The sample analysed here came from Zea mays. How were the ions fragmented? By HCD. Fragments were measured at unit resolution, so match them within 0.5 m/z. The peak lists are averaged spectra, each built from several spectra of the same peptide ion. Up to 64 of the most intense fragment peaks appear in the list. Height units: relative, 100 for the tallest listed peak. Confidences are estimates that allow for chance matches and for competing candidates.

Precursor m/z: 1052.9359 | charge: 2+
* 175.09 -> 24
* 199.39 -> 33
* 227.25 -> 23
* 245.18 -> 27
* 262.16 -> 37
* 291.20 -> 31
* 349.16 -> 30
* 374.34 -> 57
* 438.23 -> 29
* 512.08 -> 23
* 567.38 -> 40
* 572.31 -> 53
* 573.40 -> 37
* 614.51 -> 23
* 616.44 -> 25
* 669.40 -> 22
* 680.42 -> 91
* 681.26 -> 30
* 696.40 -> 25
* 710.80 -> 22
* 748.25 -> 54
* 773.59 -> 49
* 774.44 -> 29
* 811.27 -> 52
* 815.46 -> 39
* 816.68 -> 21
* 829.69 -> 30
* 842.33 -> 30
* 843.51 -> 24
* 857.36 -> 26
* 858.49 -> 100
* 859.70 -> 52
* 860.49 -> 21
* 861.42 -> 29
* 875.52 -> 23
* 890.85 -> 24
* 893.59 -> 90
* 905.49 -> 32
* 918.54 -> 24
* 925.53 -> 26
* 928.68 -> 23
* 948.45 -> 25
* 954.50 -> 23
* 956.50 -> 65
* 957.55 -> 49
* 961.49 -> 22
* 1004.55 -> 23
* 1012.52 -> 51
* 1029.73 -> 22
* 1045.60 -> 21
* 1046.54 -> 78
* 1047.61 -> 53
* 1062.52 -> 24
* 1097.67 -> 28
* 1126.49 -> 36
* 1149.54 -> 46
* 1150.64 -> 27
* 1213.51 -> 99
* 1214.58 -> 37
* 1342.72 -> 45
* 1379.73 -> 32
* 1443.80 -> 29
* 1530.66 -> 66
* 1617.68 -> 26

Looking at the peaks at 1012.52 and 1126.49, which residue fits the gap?
Gap: 113.97 | Match: asparagine (N) | Residue mass: 114.04

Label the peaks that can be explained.
291.20 is y3, 438.23 is y4, 567.38 is y5, 696.40 is y6, 811.27 is y7, 925.53 is y8, 1012.52 is y9, 1126.49 is y10, 1213.51 is y11, 1342.72 is y12, 1443.80 is y13, 1530.66 is y14, 1617.68 is y15, 227.25 is b2, 374.34 is b3, 875.52 is b8-17, 961.49 is b9-18, 199.39 is a2, 1214.58 is y11 13C

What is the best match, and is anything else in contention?
LLM[+15.9949]NSSTESNSNDEEM[+15.9949]GSK
Posterior probability: 99%

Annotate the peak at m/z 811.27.
The ion y7 gives the peak at m/z 811.27; it corresponds to the last 7 residues (DEEMGSK), charge 1+.

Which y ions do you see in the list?
y3, y4, y5, y6, y7, y8, y9, y10, y11, y12, y13, y14 and y15.